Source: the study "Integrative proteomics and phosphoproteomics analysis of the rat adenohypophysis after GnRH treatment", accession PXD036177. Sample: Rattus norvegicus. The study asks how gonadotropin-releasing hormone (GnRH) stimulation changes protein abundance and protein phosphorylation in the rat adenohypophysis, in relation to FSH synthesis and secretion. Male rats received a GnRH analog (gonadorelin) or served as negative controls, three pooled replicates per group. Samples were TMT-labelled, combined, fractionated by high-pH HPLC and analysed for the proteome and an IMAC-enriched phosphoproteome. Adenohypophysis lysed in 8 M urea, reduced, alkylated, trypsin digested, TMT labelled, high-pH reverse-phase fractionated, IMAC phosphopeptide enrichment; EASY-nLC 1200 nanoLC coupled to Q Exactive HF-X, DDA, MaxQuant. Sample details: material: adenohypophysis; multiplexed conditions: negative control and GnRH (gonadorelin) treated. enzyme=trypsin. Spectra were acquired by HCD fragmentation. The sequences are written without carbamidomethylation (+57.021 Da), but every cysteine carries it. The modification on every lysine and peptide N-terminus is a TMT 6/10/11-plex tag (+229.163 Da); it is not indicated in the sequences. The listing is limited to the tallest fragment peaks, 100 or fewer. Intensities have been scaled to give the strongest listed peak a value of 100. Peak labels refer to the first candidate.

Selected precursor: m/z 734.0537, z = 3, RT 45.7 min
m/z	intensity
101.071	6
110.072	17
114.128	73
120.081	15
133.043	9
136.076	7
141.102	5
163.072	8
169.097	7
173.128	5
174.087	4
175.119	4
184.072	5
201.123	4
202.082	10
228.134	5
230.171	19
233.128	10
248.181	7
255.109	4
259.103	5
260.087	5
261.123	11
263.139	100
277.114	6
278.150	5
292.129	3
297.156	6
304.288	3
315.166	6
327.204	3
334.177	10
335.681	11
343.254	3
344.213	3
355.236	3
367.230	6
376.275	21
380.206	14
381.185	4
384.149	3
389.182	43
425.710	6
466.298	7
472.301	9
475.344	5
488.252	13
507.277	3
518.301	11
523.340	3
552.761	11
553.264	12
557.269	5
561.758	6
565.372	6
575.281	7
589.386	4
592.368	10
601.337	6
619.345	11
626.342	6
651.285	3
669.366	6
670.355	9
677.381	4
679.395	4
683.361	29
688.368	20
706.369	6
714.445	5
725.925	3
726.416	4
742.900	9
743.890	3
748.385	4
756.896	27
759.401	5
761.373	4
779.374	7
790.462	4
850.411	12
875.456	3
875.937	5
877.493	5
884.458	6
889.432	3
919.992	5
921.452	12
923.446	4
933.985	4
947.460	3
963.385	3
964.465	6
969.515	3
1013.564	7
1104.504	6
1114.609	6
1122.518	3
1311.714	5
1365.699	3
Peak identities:
* 110.072 = H immonium
* 120.081 = F immonium
* 228.134 = int. GVA
* 230.171 = whole tag
* 263.139 = y2
* 334.177 = y3
* 367.230 = b1
* 466.298 = b2
* 565.372 = b3
* 626.342 = b9++
* 670.355 = y7-H2O
* 683.361 = b10++
* 688.368 = y7
* 748.385 = b11-NH3++
* 756.896 = b11++
* 875.456 = b14-H2O++
* 875.937 = b14-NH3++
* 884.458 = b14++
* 933.985 = b15++
* 969.515 = b16++
* 1013.564 = b7
* 1114.609 = b8
* 1365.699 = b10
Putative peptide: HVVFTAETHNFPTGVAPF
Confidence in the match: 0.99
Modified residues: only the fixed ones
Elemental formula: C101[13C]4H151N24[15N]O27
Mass error: +3.5 ppm
Bonds covered: 11 of 17
Protein match: Phosphoribosylformylglycinamidine synthase (Pfas, D4AB17)
Precursor neutral mass: 2199.139 Da
Cleavage: one end was not made by the enzyme
Order taken from the database: F4-E7, P12-G14, P17-F18